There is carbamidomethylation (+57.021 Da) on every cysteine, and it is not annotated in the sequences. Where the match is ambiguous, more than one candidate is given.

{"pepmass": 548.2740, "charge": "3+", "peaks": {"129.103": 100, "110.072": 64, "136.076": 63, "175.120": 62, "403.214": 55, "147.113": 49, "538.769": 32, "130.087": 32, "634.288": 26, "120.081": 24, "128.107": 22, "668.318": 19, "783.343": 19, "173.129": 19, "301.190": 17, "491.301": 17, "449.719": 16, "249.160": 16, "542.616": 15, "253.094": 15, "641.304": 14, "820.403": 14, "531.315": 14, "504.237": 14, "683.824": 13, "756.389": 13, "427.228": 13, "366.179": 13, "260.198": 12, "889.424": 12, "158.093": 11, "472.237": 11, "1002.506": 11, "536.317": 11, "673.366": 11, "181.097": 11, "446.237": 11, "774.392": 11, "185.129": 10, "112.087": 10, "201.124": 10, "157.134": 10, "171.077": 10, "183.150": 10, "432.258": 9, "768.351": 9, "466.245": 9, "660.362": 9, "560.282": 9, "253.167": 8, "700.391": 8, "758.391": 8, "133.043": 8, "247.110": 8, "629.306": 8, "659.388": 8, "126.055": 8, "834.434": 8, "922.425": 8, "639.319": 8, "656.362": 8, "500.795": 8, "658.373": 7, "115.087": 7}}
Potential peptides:
  IDHFQLDNEKPMR, 99%
PTMs: none | Explained intensity: 31% | Cleavages seen: 9 of 12 | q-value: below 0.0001 | Protein: Coiled-coil domain-containing protein 80 (CCDC80, Q76M96) | Protein's organism: Homo sapiens | Observed mass: 1641.800 Da
Annotated peaks: imm(H) at 110.07 | y1 at 175.12 | y3 at 403.21 | imm(F) at 120.08 | b5 at 641.30 | y4 at 531.32 | y6-18 at 756.39 | b3 at 366.18 | y7 at 889.42 | y1-17 at 158.09 | y11^3 at 472.24 | y8 at 1002.51 | y6 at 774.39 | imm(R-17) at 112.09 | a2 at 201.12 | y5 at 660.36 | y10^2 at 639.32

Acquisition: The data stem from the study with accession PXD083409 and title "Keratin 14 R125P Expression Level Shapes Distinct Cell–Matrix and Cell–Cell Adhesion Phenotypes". Biological source: Homo sapiens. Sample conditions: material: integrin adhesion complexes from keratinocytes; time: 72 h culture; extract: DTBP-crosslinked integrin adhesion complex isolation, in-gel trypsin digestion. The sample was digested using trypsin. Mass spectrometer: Q Exactive HF.